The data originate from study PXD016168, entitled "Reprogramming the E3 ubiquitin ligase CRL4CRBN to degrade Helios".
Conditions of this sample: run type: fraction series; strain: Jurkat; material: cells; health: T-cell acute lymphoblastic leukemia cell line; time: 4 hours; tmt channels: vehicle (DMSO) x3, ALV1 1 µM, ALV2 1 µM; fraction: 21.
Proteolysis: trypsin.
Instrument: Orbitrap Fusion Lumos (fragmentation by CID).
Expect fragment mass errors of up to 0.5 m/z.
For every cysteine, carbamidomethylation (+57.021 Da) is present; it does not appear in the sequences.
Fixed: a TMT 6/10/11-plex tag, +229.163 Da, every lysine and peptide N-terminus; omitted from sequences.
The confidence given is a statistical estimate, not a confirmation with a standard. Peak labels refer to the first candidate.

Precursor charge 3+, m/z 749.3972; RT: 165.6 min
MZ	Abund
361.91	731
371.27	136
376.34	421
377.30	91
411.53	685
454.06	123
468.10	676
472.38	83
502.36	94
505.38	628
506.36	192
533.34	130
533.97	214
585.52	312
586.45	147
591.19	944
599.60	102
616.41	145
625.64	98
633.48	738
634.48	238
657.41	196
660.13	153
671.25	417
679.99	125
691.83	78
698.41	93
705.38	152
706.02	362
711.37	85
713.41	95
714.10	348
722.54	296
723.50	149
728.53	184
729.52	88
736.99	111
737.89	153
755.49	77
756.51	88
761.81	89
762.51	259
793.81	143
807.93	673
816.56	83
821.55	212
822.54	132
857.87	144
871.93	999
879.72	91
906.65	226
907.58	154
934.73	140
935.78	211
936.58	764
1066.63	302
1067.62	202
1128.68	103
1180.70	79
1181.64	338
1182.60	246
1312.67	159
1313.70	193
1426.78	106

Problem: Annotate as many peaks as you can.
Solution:
- 376.34: y1 +K
- 505.38: y2 +E
- 633.48: y3 +Q
- 454.06: y5²⁺ +CL
- 1066.63: y6 +C
- 1181.64: y7 +D
- 1312.67: y8 +M
- 713.41: y9²⁺ +L
- 472.38: b2 +EI
- 585.52: b3 +I
- 722.54: b4 +H
- 361.91: b4²⁺
- 821.55: b5 +V
- 411.53: b5²⁺
- 934.73: b6 +L
- 468.10: b6²⁺
- 533.34: b7²⁺ +M
- 1180.70: b8 +D
- 671.25: b9²⁺ +C
- 871.93: b12²⁺ +CLQ
- 616.41: y3-NH3
- 728.53: y4-H2O
- 591.19: b8²⁺ or y7²⁺
- 906.65: y5 or a6
- 377.30: y1 iso1
- 506.36: y2 iso1
- 586.45: b3 iso1
- 634.48: y3 iso1
- 723.50: b4 iso1
- 822.54: b5 iso1
- 1067.62: y6 iso1
- 1182.60: y7 iso1

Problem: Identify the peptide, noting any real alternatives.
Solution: EIIHVLMDCCLQEK
Reliability: confident, 99%
Next best: none in contention

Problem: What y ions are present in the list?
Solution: y1, y2, y3, y5, y6, y7, y8 and y9.

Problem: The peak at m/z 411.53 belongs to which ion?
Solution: The ion b5²⁺ gives the peak at m/z 411.53; it corresponds to the first 5 residues (EIIHV), charge 2+.

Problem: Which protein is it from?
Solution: Nucleolar MIF4G domain-containing protein 1 (NOM1, Q5C9Z4), residues 688 to 701.

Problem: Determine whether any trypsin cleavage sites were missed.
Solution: No missed cleavages.